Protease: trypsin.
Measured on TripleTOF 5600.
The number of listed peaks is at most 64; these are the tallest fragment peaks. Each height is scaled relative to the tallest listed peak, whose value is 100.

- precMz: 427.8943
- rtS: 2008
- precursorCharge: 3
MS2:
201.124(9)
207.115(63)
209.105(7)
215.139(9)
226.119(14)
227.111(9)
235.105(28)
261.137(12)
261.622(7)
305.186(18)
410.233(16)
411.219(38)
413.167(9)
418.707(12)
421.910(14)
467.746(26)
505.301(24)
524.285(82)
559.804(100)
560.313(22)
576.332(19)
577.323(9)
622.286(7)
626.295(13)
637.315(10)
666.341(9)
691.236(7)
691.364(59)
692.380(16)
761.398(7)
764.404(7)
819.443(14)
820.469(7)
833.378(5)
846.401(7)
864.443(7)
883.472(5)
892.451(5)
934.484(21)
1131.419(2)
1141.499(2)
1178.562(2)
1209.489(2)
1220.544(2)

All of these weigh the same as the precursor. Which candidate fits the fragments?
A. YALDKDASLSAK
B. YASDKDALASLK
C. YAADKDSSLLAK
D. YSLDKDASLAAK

Answer: A, YALDKDASLSAK.

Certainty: secure
Peak annotations: 305.186 [y3] | 505.301 [y5] | 576.332 [y6] | 691.364 [y7] | 819.443 [y8] | 410.233 [y8++] | 934.484 [y9] | 467.746 [y9++] | 524.285 [y10++] | 559.804 [y11++] | 235.105 [b2] | 201.124 [y2-NH3] | 846.401 [b8-H2O] | 207.115 [a2]